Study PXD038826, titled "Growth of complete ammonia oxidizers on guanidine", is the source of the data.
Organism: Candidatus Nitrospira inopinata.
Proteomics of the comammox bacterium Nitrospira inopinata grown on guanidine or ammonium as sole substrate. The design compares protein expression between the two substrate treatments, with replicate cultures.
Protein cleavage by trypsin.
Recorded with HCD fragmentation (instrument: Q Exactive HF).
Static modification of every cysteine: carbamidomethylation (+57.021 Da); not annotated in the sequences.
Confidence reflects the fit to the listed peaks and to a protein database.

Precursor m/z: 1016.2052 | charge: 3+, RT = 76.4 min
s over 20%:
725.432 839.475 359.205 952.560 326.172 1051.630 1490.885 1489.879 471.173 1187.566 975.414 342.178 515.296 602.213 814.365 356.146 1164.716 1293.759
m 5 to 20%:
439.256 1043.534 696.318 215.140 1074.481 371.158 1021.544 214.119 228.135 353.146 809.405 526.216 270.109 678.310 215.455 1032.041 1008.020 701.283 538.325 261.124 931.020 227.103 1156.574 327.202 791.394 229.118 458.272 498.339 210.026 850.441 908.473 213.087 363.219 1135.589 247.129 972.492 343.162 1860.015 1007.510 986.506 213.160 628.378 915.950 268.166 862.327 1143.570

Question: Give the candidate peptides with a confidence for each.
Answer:
1. VLPEEDMPYLPDGTPVEIVLNPLGVPSR (almost certain)

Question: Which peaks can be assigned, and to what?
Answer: y3 (359.205) | y4 (458.272) | y5 (515.296) | y6 (628.378) | y7 (725.432) | y7++ (363.219) | y8 (839.475) | y9 (952.560) | y10 (1051.630) | y11 (1164.716) | y12 (1293.759) | y14 (1489.879) | y18 (1860.015) | b2 (213.160) | b4 (439.256) | b7 (814.365) | b9 (1074.481) | b10 (1187.566) | y3-NH3 (342.178) | internal-PD (213.087) | internal-PE (227.103) | internal-LN (228.135) | internal-VE (229.118) | internal-PY (261.124) | internal-PLG (268.166) | internal-PDG (270.109) | internal-LPD (326.172) | internal-VLN (327.202) | internal-PEE (356.146) | internal-PDGT (371.158) | internal-PEED (471.173) | internal-PVEIV (538.325) | internal-PEEDM (602.213) | y14 iso1 (1490.885)

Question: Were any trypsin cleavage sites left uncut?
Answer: Missed cleavages: none.